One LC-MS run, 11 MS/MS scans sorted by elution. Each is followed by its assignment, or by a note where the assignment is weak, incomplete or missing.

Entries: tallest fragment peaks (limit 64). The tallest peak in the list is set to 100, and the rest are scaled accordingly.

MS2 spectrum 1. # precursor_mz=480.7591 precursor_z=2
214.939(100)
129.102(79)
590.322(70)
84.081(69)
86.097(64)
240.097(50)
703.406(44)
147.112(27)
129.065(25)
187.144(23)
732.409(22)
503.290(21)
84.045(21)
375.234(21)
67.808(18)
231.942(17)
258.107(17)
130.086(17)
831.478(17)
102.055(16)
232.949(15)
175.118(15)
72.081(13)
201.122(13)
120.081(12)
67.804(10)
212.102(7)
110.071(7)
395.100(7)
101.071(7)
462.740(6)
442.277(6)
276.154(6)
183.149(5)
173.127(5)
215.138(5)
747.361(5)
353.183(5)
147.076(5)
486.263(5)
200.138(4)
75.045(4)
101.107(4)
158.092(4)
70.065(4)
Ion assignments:
175.118	y(1)
375.234	y(3)
503.290	y(4)
590.322	y(5)
703.406	y(6)
258.107	b(2)
158.092	y(1)-17
486.263	y(4)-17
240.097	b(2)-18
353.183	b(3)-18
102.055	a(1)
84.045	imm(E-18)
86.097	imm(L/I)
101.071	imm(Q)
Possible identities: {"EQLSQSLR": "confident"}
Mods: none
Formula: C39H69N13O15
Protein: ATP-dependent RNA helicase DBP7 (DBP7, P36120)
Measured neutral mass: 959.504 Da

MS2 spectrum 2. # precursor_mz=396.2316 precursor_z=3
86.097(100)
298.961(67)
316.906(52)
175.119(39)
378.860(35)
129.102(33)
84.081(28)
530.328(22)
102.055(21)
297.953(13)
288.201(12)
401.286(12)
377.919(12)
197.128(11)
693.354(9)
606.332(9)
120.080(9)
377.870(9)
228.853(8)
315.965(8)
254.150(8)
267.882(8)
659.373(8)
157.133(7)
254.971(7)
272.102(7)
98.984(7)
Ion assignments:
175.119	y(1)
288.201	y(2)
401.286	y(3)
530.328	y(4)
659.373	y(5)
84.081	imm(K-17)
86.097	imm(L/I)
102.055	imm(E)
Possible identities: {"IKNATEELLR": "fairly confident"}
Mods: none
Formula: C51H91N15O17
Protein: Cop9 signalosome complex subunit 12 (CSN12, P47130)
Measured neutral mass: 1185.673 Da

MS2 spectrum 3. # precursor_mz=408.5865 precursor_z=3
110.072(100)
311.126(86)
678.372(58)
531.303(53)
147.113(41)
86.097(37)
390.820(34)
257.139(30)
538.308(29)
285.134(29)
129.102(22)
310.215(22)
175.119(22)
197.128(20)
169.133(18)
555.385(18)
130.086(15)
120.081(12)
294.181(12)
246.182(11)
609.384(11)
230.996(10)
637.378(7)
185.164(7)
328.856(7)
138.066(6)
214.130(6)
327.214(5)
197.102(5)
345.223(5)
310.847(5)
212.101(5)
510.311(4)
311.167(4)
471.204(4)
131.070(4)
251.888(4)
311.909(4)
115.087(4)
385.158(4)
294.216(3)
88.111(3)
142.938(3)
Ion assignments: nothing assigned
Possible identities: unidentified
Measured neutral mass: 1222.738 Da

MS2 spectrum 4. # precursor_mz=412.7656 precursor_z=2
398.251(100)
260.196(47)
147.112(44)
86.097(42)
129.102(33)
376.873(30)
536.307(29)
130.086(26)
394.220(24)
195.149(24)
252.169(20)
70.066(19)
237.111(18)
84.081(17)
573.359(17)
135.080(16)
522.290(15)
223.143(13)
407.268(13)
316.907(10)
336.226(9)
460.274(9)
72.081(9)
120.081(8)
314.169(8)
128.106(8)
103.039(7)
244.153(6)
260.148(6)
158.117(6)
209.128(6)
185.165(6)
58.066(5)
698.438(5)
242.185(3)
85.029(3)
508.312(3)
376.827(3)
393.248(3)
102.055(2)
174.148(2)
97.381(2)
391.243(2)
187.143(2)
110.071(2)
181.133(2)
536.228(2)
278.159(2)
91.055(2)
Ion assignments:
147.112	y(1)
260.196	y(2)
508.312	b(5)
129.102	y(1)-18
130.086	y(1)-17
242.185	y(2)-18
393.248	b(4)-18
187.143	a(2)
407.268	internal IPVP
70.066	imm(P)
72.081	imm(V)
84.081	imm(K-17)
86.097	imm(L/I)
Possible identities: {"TIPVPGIK": "doubtful"}
Measured neutral mass: 823.517 Da

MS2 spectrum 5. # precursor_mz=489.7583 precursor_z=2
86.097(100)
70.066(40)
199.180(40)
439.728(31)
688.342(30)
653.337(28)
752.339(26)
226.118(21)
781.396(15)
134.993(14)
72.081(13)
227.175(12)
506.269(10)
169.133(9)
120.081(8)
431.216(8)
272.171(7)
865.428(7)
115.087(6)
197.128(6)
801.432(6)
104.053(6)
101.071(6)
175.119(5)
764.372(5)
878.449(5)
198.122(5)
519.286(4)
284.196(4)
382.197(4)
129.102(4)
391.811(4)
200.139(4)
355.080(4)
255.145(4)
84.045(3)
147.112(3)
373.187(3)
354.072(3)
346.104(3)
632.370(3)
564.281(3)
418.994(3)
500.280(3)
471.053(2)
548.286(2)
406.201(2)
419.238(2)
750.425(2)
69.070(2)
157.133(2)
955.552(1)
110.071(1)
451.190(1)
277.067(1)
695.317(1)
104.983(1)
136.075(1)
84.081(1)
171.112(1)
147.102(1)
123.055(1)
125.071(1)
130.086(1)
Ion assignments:
175.119	y(1)
451.190	y(3)
564.281	y(4)
695.317	y(5)
752.339	y(6)
865.428	y(7)
227.175	b(2)
284.196	b(3)
500.280	y(4)-64
688.342	y(6)-64
801.432	y(7)-64
199.180	a(2)
84.045	imm(E-18)
86.097	imm(L/I)
104.053	imm(M)
Possible identities: {"ILGMLEM(ox)R": "fairly confident", "ILGM(ox)LEMR": "doubtful"}
These differ only in where the modification sits.
Mods: oxidation on M7
Formula: C41H75N11O12S2
Protein: N-terminal acetyltransferase B complex subunit MDM20 (MDM20, Q12387)
Measured neutral mass: 977.502 Da

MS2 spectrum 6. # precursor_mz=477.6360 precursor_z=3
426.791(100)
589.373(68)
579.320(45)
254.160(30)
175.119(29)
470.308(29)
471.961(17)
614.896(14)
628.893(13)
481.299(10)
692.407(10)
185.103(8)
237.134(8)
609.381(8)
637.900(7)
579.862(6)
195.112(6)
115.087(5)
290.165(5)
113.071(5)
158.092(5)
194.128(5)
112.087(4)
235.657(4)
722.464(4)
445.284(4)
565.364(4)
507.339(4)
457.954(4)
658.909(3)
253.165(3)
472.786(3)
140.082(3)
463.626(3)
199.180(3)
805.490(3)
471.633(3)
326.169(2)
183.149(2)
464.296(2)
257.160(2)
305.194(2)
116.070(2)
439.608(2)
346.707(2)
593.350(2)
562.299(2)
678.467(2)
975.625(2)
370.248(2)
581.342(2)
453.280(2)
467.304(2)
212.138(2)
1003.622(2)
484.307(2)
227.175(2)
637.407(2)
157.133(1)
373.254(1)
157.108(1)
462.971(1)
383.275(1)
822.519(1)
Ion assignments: nothing assigned
Possible identities: unknown
Measured neutral mass: 1429.886 Da

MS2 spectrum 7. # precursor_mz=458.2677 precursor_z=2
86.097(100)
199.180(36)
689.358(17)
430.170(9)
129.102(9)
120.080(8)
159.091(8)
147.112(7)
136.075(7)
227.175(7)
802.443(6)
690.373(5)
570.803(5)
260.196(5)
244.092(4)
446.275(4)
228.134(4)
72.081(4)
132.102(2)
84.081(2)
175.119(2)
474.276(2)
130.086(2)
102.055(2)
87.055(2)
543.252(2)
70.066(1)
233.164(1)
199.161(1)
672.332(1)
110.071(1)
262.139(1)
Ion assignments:
147.112	y(1)
260.196	y(2)
446.275	y(3)
689.358	y(5)
802.443	y(6)
227.175	b(2)
129.102	y(1)-18
130.086	y(1)-17
672.332	y(5)-17
199.180	a(2)
228.134	internal LN
244.092	internal NE
430.170	internal NEW
543.252	internal LNEW
84.081	imm(K-17)
86.097	imm(L/I)
87.055	imm(N)
102.055	imm(E)
159.091	imm(W)
Possible identities: {"LLNEWLK": "fairly confident"}
Mods: none
Formula: C44H70N10O11
Protein: DNA mismatch repair protein MSH2 (MSH2, P25847)
Measured neutral mass: 914.521 Da

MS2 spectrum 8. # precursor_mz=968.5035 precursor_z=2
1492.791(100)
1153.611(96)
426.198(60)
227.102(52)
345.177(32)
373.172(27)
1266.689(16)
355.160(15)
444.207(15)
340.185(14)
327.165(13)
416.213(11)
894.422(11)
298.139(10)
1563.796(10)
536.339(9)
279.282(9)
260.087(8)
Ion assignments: nothing assigned
Possible identities: not identified
Measured neutral mass: 1934.992 Da

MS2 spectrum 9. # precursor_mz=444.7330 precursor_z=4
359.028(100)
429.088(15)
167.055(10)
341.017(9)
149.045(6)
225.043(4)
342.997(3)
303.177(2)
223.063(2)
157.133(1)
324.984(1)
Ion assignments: nothing assigned
Possible identities: unknown
Measured neutral mass: 1774.903 Da

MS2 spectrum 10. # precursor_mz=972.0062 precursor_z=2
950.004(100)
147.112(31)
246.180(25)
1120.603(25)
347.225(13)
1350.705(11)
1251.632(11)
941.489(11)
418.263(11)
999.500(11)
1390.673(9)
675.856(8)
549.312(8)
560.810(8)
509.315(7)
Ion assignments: nothing assigned
Possible identities: no peptide assigned
Measured neutral mass: 1941.998 Da

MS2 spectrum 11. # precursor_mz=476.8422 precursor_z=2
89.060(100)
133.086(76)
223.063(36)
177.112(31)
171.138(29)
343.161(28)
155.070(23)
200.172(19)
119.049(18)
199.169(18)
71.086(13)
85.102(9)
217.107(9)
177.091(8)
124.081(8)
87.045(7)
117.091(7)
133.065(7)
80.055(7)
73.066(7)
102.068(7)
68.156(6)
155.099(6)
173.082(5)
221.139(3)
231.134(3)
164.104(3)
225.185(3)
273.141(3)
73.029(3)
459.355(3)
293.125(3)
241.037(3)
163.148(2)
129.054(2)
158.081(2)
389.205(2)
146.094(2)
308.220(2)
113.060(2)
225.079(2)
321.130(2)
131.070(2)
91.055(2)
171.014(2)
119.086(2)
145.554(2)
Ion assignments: nothing assigned
Possible identities: unassigned
Measured neutral mass: 951.670 Da

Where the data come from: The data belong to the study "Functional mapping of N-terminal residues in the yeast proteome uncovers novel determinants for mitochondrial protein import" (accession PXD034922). The sample under study is from Saccharomyces cerevisiae. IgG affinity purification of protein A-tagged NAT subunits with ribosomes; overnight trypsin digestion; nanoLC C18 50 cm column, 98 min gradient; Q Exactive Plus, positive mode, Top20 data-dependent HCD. Sample conditions: strain: BY4741; material: cells; genotype: NAT3-protein A tagged; treatment: bait Nat3p (NatB); extract: IgG affinity purification of translating ribosomes (sel-TRAP). The enzyme used for digestion was trypsin. The peptide ions were fragmented by HCD.